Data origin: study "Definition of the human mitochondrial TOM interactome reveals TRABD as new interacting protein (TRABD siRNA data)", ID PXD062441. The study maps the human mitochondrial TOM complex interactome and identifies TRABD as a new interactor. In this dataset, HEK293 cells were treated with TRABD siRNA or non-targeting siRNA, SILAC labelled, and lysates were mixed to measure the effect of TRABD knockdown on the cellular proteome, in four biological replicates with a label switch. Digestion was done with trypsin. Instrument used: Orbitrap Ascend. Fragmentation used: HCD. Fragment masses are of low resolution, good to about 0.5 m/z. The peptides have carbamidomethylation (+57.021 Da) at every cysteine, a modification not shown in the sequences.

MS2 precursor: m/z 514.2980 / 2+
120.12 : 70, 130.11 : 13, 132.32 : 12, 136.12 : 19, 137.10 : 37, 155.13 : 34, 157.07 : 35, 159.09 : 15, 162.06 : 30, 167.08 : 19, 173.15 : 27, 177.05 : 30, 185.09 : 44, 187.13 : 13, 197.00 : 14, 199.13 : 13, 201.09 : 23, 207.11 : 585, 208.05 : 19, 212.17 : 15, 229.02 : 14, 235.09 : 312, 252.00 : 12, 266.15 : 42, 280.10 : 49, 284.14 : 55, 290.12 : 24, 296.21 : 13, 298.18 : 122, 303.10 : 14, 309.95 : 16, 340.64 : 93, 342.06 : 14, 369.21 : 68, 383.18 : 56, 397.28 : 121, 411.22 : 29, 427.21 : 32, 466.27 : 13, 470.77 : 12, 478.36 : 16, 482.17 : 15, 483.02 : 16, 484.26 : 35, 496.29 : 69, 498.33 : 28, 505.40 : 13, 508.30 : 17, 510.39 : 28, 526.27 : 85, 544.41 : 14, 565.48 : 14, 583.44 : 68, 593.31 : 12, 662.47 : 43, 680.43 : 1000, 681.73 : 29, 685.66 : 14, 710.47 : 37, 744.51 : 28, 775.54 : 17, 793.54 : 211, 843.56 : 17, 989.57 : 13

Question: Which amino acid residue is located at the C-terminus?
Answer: K = lysine.

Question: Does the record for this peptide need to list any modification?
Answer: Yes, record a heavy SILAC label on K9.

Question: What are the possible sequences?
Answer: SFIPSLVEK(+8.01) - near certain, 99%

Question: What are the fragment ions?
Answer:
| m/z | ion |
|---|---|
| 120.12 | imm(F) |
| 137.10 | y1-H2O |
| 155.13 | y1 |
| 207.11 | a2 |
| 235.09 | b2 |
| 266.15 | y2-H2O |
| 284.14 | y2 |
| 340.64 | y6^2 |
| 383.18 | y3 |
| 397.28 | y7^2 |
| 427.21 | b4-H2O |
| 496.29 | y4 |
| 583.44 | y5 |
| 662.47 | y6-H2O |
| 680.43 | y6 |
| 744.51 | b7 |
| 793.54 | y7 |

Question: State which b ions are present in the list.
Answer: b2 and b7.

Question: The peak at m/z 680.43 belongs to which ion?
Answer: mz=680.43; ion=y6; description=the last 6 residues (PSLVEK), charge 1+

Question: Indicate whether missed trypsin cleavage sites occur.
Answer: Zero missed sites.

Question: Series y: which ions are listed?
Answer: y1, y2, y3, y4, y5, y6 and y7.